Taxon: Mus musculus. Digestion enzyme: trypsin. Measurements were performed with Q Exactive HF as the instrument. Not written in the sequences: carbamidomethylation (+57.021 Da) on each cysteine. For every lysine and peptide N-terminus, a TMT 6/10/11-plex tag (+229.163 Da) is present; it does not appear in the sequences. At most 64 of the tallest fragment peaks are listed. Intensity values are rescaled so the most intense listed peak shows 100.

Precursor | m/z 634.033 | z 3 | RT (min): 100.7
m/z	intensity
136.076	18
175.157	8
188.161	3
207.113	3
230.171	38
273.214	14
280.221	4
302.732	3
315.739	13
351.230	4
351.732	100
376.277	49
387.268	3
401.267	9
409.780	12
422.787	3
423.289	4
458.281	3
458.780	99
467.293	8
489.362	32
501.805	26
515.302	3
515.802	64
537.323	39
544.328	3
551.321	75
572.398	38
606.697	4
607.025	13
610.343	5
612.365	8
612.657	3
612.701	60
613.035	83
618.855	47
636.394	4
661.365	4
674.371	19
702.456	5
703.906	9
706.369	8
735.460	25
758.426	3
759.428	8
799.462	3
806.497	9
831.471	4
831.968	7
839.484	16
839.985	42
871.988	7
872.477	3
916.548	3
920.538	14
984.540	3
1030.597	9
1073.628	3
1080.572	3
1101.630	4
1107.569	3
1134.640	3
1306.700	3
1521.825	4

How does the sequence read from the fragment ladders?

The precursor has m/z 634.033 and charge 3+, which gives a neutral mass of 1899.077 Da.

y series, C-terminal end first, starting from the mass of water plus a proton (19.018):
y1 376.277: +357.259 = K(+229.16)
y2 489.362: +113.085 = L/I
y3 636.394: +147.032 = M(+15.99)
y4 799.462: +163.068 = Y
y6 984.540: +185.078 = a mass that would fit A + N, or G + Q
Beyond the last y ion, up to the whole peptide (MH+): 915.54 = a gap, not read here

b-ion ladder, read starting at the N-terminus, from a single proton (1.007):
b2 702.456: +701.449 = a mass that would fit D + K(+229.16), after taking off the terminal +229.16
b4 916.548: +214.092 = a mass that would fit D + V
b5 1030.597: +114.049 = N
b6 1101.630: +71.033 = A

Together the steps give <701.449><214.092>NAYM[Oxidation]LK, with each open stretch written as its mass. L is written for L/I.

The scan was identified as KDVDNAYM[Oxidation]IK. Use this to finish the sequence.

701.449: [TMT6plex]-K[TMT6plex]D, 701.448 by calculation
214.092: VD, 214.095 by calculation
Peptide mass: 1899.074 Da (calculated).

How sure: 0.99
Fragment annotation: 136.08 = Y immonium; 230.17 = whole tag; 351.73 = b2 2+; 376.28 = y1; 401.27 = b3 2+; 458.78 = b4 2+; 489.36 = y2; 515.80 = b5 2+; 551.32 = b6 2+; 572.40 = y3-CH4SO; 612.70 = prec-CH4SO 3+; 613.04 = prec-CH4SO 3+ 13C; 636.39 = y3; 702.46 = b2; 706.37 = b8 2+; 735.46 = y4-CH4SO; 799.46 = y4; 806.50 = y5-CH4SO; 916.55 = b4; 920.54 = y6-CH4SO; 984.54 = y6; 1030.60 = b5; 1101.63 = b6; 1134.64 = y8-CH4SO